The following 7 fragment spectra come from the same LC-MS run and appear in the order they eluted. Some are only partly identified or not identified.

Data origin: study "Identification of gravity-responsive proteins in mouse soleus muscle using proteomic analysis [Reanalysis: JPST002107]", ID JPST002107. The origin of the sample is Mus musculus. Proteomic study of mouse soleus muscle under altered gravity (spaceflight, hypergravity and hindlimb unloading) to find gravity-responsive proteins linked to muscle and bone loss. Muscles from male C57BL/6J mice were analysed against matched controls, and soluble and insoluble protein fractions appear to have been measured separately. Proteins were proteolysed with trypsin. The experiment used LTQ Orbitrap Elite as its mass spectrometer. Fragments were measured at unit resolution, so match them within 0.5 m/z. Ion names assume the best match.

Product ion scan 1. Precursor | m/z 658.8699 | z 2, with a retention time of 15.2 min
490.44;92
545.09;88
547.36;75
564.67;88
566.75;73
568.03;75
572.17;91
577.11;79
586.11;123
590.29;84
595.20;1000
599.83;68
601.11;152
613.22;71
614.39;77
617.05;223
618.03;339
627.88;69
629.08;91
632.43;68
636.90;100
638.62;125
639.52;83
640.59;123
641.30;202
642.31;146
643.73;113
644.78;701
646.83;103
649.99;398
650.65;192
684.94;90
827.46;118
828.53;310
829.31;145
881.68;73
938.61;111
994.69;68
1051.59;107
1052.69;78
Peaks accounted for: nothing assigned
Candidate: not identified

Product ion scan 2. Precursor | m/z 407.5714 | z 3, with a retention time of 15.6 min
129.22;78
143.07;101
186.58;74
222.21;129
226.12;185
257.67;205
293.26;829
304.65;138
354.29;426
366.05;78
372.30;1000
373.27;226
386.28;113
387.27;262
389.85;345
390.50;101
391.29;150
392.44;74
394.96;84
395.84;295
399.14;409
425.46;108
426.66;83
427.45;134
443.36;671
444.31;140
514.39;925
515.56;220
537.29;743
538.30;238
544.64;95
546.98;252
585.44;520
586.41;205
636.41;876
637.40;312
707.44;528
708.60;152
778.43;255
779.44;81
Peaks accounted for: y3 (372.30); y5 (514.39); b6 (636.41); y6^2 (293.26); b5 (537.29); y4 (443.36); b7 (707.44); y6 (585.44); b7^2 or y3-H2O (354.29); b8^2 (389.85); b6+i (637.40); b8 (778.43); b5+i (538.30); y3+i (373.27); y5+i (515.56); y5^2 (257.67); y6+i (586.41); b7+i (708.60); y4+i (444.31); y4^2 (222.21); b9^2 (425.46); b8+i (779.44); y1-H2O (129.22); y3^2 (186.58)
Candidate: EE[Dehydrated]KPAVAAAPKK (prob. 40%); alternatively E[Dehydrated]EKPAVAAAPKK (prob. 40%)
Organism: Mus musculus

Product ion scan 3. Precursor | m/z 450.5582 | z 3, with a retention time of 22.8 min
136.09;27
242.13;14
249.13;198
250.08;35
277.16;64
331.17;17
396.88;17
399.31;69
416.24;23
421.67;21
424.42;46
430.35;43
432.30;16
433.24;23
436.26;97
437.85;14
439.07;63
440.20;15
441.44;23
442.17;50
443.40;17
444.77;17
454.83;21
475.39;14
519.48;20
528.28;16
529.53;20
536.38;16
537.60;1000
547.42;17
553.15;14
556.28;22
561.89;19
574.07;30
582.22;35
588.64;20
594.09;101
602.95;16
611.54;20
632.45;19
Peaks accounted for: y8^2 (537.60); a2 (249.13); y9^2 (594.09); y6^2 (399.31); b2 (277.16); b3 (424.42)
Candidate: YIFEH[Carbamidomethyl]KGNER (prob. 35%); alternatively YIFEHK[Carbamidomethyl]GNER (prob. 25%); alternatively YIFEHKGNE[Carbamidomethyl]R (prob. 10%)

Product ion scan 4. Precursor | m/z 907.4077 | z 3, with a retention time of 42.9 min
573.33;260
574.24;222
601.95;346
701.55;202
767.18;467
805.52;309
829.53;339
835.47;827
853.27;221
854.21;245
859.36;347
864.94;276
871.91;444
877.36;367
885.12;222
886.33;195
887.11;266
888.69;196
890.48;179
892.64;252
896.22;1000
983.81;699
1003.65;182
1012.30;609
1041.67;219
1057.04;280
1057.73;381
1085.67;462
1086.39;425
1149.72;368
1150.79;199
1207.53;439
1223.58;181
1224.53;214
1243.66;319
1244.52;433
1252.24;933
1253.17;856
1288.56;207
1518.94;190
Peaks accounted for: nothing assigned
Candidate: unidentified

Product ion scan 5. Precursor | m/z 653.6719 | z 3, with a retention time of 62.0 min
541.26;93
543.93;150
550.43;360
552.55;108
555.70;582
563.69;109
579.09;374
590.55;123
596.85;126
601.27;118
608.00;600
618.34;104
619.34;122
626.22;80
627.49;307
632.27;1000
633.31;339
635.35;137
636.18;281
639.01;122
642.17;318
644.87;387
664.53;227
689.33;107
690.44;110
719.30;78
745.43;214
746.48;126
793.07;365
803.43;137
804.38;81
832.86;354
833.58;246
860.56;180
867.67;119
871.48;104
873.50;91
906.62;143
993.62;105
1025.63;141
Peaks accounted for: y5 (632.27); b11^2 (608.00); y10^2 (579.09); y9^2 (550.43); y5+i (633.31); b12^2 (664.53); y6 or y13^2 (745.43); b8 (860.56); b10^2 (543.93); y11^2 (635.35); b7 (803.43); b6 (690.44); y7 (873.50); b7+i (804.38); y11-H2O^2 (626.22)
Candidate: [Carbamidomethyl]-ANVKGYLGPEQLPDC[Carbamidomethyl]LK (prob. 20%); alternatively ANVK[Carbamidomethyl]GYLGPEQLPDC[Carbamidomethyl]LK (prob. 15%)

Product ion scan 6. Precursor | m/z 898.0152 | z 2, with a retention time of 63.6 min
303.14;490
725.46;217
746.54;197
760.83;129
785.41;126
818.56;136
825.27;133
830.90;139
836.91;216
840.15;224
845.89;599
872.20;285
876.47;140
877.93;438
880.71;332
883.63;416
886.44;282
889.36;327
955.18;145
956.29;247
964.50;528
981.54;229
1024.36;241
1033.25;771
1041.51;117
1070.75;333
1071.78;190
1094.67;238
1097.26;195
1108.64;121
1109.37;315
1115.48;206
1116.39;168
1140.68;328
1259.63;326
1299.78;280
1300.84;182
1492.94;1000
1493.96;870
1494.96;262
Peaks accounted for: nothing assigned
Candidate: unassigned

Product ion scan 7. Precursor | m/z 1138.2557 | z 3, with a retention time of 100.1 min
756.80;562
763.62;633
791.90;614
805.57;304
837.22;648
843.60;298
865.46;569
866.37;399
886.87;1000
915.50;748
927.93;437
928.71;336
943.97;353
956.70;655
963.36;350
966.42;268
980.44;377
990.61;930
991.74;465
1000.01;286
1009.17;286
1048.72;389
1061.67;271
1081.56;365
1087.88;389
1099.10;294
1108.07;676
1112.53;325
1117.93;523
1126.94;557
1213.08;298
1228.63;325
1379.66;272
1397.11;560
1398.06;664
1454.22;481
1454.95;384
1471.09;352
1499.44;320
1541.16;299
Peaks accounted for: b9 (990.61); b13^2 (756.80); y14 (1397.11); b9+i (991.74); b10 (1087.88); b7 (805.57); y21^2 (1099.10); b18^2 (1009.17)
Candidate: NFTGRNDANPETH[Carbamidomethyl]AFVTSPEIVTALAIAGTLK (prob. 35%)